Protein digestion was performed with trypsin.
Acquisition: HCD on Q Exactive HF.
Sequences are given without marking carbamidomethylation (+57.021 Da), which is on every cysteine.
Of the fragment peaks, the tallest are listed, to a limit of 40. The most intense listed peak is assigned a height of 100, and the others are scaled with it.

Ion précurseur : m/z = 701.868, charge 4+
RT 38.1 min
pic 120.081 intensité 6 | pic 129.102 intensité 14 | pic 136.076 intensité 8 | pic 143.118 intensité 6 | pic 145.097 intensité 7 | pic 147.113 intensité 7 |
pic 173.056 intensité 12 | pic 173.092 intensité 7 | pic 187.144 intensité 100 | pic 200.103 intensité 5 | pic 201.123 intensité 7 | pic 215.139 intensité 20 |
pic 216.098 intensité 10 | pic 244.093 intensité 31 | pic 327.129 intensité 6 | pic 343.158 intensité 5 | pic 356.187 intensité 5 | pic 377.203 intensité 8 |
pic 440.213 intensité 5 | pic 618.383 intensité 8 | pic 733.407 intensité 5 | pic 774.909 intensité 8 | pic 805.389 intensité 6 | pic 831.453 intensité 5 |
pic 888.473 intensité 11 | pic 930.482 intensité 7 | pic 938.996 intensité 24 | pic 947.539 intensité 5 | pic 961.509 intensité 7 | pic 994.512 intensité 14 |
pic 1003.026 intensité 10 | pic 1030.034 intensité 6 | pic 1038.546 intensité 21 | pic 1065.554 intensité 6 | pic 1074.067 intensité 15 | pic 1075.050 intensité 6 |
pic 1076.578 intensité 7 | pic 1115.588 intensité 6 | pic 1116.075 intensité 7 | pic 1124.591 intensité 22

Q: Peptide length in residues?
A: Peptide length = 26 residues.

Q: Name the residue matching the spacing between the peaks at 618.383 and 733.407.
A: Gap of 115.024 observed, consistent with residue mass 115.027 for aspartate (D).

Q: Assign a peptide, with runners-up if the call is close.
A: TLDGAVTAAQTNLDTQKETLDKLTEK
ID confidence: 99%

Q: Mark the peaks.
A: y1-H2O at 129.102, internal TA-CO at 145.097, y1 at 147.113, internal DG at 173.056, internal TA at 173.092, a2 at 187.144, internal AQ at 200.103, internal VT at 201.123, b2 at 215.139, internal TN at 216.098, internal DGA at 244.093, y3 at 377.203, b5-H2O at 440.213, y5 at 618.383, y6 at 733.407, y13(2+) at 774.909, y14(2+) at 831.453, y15(2+) at 888.473, y16-NH3(2+) at 930.482, y16(2+) at 938.996, y8 at 947.539, y17-NH3(2+) at 994.512, y17(2+) at 1003.026, y18-NH3(2+) at 1030.034, y18(2+) at 1038.546, y19-NH3(2+) at 1065.554, y19(2+) at 1074.067, y9 at 1076.578, y20-H2O(2+) at 1115.588, y20-NH3(2+) at 1116.075, y20(2+) at 1124.591

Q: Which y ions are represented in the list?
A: y1, y3, y5, y6, y8, y9, y13, y14, y15, y16, y17, y18, y19 and y20.

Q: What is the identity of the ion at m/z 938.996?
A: m/z 938.996: y16(2+), the last 16 residues (TNLDTQKETLDKLTEK), charge 2+.

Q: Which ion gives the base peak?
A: Peak m/z 187.144 -> a2: the first 2 residues (TL), charge 1+, minus CO.

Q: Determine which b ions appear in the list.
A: b2.